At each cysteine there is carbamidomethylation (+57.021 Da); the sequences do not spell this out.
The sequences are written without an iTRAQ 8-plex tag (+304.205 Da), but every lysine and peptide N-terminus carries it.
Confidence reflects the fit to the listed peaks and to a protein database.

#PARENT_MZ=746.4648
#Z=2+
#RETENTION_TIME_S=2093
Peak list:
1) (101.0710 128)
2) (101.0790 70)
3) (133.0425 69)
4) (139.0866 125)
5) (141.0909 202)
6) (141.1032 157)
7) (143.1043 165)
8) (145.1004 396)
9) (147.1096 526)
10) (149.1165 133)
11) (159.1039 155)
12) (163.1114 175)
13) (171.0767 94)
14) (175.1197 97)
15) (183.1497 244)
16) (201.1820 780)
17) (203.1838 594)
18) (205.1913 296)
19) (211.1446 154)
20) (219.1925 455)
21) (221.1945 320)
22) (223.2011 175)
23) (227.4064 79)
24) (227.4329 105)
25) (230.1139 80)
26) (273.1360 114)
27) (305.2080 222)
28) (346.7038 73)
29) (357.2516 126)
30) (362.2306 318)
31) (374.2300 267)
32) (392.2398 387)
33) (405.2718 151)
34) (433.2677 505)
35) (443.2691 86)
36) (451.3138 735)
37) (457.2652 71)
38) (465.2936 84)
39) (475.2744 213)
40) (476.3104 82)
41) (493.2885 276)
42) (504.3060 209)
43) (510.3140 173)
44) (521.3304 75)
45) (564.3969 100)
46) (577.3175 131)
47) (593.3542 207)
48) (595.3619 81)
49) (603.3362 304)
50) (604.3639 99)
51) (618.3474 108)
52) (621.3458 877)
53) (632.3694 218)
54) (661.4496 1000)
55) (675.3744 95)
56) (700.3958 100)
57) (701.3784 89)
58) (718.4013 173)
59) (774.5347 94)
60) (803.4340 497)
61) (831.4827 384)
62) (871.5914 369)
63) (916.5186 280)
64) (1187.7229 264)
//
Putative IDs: {"STQPLPLK": "very high, 99%"}
Modified residues: only the fixed ones; Calculated monoisotopic mass: 1490.9282 Da; Precursor error: -8.8 ppm; Matched intensity: 37%; Source protein: Apoptotic chromatin condensation inducer in the nucleus (ACIN1, A0A8C2R156); Organism: Capra hircus; Neutral mass: 1490.915 Da; Residues whose order the peaks leave open: none
Annotation:
101.0710	Q immonium
305.2080	intact tag
392.2398	b1
451.3138	y1
465.2936	a2
475.2744	b2-H2O
493.2885	b2
564.3969	y2
593.3542	a3
603.3362	b3-H2O
621.3458	b3
661.4496	y3
700.3958	b4-H2O
701.3784	b4-NH3
718.4013	b4
774.5347	y4
831.4827	b5
871.5914	y5

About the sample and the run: Taxonomy: Capra hircus. Recorded for this sample: strain: Anhui white goat; material: ovary; itraq mix: prepubertal and pubertal ovaries. Digest: trypsin. The mass spectrometer used for acquisition was Q Exactive HF.